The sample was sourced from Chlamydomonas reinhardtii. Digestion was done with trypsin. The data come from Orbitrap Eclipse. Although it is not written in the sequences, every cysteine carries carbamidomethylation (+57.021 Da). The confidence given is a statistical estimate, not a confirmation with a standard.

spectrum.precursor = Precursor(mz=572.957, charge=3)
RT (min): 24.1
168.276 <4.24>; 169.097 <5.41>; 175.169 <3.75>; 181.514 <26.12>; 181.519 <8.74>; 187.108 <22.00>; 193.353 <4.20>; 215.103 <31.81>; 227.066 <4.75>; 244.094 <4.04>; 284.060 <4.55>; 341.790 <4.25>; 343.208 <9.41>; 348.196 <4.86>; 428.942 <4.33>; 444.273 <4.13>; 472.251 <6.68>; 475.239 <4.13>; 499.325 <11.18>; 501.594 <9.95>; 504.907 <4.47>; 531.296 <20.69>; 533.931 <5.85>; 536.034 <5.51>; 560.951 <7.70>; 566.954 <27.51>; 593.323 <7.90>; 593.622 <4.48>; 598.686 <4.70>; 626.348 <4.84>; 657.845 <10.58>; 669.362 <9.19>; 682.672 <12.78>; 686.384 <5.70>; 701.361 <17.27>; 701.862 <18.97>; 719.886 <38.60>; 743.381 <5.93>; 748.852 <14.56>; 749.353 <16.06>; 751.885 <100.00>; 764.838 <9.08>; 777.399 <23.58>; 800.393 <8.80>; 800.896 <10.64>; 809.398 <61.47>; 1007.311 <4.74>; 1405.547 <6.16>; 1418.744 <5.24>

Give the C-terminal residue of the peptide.
Arginine [R].

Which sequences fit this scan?
#1 VDTSERPVM(ox)LTEAPR: confident

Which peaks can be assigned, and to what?
343.208 (y3), 472.251 (y4), 686.384 (y6), 593.323 (y10²⁺), 657.845 (y11²⁺), 701.361 (y12²⁺), 751.885 (y13²⁺), 501.594 (y13³⁺), 809.398 (y14²⁺), 215.103 (b2), 669.362 (y6-NH3), 719.886 (y13-CH4SO²⁺), 777.399 (y14-CH4SO²⁺), 800.393 (y14-H2O²⁺), 187.108 (a2), 566.954 (precursor-H2O³⁺), 169.097 (internal AP), 701.862 (y12²⁺ M+1), 800.896 (y14-H2O²⁺ M+1)